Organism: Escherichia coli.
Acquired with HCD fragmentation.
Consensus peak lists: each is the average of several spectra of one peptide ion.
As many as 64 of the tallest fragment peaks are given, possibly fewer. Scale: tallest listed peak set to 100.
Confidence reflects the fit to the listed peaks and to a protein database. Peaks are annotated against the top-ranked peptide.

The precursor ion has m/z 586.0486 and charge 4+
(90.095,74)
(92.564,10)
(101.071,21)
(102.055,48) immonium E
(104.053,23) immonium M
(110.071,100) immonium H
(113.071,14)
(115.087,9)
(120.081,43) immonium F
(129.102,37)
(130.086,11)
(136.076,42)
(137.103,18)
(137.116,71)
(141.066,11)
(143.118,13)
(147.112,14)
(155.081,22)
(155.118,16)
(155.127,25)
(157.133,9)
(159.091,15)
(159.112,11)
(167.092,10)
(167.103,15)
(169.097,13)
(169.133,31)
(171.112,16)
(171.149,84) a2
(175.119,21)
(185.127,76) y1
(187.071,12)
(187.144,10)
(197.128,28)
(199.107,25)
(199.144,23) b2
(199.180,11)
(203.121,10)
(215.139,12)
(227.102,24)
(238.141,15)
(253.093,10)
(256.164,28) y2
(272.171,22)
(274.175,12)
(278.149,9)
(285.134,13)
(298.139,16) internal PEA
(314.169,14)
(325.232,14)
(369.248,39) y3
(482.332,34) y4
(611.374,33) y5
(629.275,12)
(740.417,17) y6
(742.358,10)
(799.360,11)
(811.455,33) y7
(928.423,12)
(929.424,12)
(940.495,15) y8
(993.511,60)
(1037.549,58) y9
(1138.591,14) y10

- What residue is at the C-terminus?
  Arginine, R.

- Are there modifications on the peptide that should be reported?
  Yep: a heavy SILAC label on K10 and a heavy SILAC label on R20.

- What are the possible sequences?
  VVMSNHDFHK[Label:13C(6)15N(2)]TPEAEEIIAR[Label:13C(6)15N(4)]
Probability correct: 99%

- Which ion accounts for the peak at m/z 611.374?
  For m/z 611.374, the assignment is y5: the last 5 residues (EIIAR), charge 1+.

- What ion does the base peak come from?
  It is immonium H at m/z 110.071: the immonium ion of histidine.